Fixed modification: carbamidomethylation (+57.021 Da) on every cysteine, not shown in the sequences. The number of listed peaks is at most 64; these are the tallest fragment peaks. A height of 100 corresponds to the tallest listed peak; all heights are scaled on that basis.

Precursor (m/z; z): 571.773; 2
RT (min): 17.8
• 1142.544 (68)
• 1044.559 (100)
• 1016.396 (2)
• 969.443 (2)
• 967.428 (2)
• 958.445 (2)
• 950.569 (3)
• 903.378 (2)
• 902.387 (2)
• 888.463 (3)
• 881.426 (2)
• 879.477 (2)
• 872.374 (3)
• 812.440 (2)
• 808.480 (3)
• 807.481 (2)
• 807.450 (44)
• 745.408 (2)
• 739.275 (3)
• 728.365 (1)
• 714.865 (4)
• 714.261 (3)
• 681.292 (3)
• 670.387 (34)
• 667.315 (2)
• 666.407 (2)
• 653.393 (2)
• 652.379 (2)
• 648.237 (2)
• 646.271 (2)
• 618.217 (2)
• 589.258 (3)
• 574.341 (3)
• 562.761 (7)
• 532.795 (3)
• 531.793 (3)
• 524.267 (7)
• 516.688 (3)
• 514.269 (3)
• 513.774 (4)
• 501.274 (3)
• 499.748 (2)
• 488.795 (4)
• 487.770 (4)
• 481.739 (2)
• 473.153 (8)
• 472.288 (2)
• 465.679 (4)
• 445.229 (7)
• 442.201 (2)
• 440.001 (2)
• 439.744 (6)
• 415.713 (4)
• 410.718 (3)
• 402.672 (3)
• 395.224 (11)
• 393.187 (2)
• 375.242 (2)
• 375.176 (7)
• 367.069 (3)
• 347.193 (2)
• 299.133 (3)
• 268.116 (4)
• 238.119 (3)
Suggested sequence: S(+79.97)PAHPTPLSR
Confidence in the match: secure
Modified residues: phosphorylation on S1 | Molecular formula: C46H76N15O17P | Share of listed intensity explained: 29% | Bonds covered: 5 of 9 | Source protein: Metal transporter CNNM4 (CNNM4, Q6P4Q7) | Position in protein: 652-661 | Precursor neutral mass: 1141.531 Da
Peak identities:
• 1142.544 (68) "n/a"
• 1044.559 (100) "n/a"
• 1016.396 (2) "n/a"
• 969.443 (2) "n/a"
• 967.428 (2) "n/a"
• 958.445 (2) "n/a"
• 950.569 (3) "n/a"
• 903.378 (2) "n/a"
• 902.387 (2) "n/a"
• 888.463 (3) "n/a"
• 881.426 (2) "n/a"
• 879.477 (2) "n/a"
• 872.374 (3) "n/a"
• 812.440 (2) "n/a"
• 808.480 (3) "n/a"
• 807.481 (2) "n/a"
• 807.450 (44) "y7"
• 745.408 (2) "n/a"
• 739.275 (3) "n/a"
• 728.365 (1) "n/a"
• 714.865 (4) "n/a"
• 714.261 (3) "n/a"
• 681.292 (3) "n/a"
• 670.387 (34) "y6"
• 667.315 (2) "n/a"
• 666.407 (2) "n/a"
• 653.393 (2) "n/a"
• 652.379 (2) "y6-H2O"
• 648.237 (2) "n/a"
• 646.271 (2) "n/a"
• 618.217 (2) "n/a"
• 589.258 (3) "n/a"
• 574.341 (3) "n/a"
• 562.761 (7) "precursor-H2O^2+"
• 532.795 (3) "n/a"
• 531.793 (3) "n/a"
• 524.267 (7) "n/a"
• 516.688 (3) "n/a"
• 514.269 (3) "n/a"
• 513.774 (4) "n/a"
• 501.274 (3) "n/a"
• 499.748 (2) "n/a"
• 488.795 (4) "n/a"
• 487.770 (4) "n/a"
• 481.739 (2) "n/a"
• 473.153 (8) "b4"
• 472.288 (2) "y4"
• 465.679 (4) "n/a"
• 445.229 (7) "n/a"
• 442.201 (2) "n/a"
• 440.001 (2) "n/a"
• 439.744 (6) "y8^2+"
• 415.713 (4) "n/a"
• 410.718 (3) "n/a"
• 402.672 (3) "n/a"
• 395.224 (11) "y7-H2O^2+"
• 393.187 (2) "n/a"
• 375.242 (2) "y3"
• 375.176 (7) "b4-H3PO4"
• 367.069 (3) "n/a"
• 347.193 (2) "n/a"
• 299.133 (3) "n/a"
• 268.116 (4) "n/a"
• 238.119 (3) "b3-H3PO4"

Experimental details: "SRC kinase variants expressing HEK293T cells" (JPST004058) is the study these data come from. The sample comes from Homo sapiens. Digestion of the proteins employed trypsin.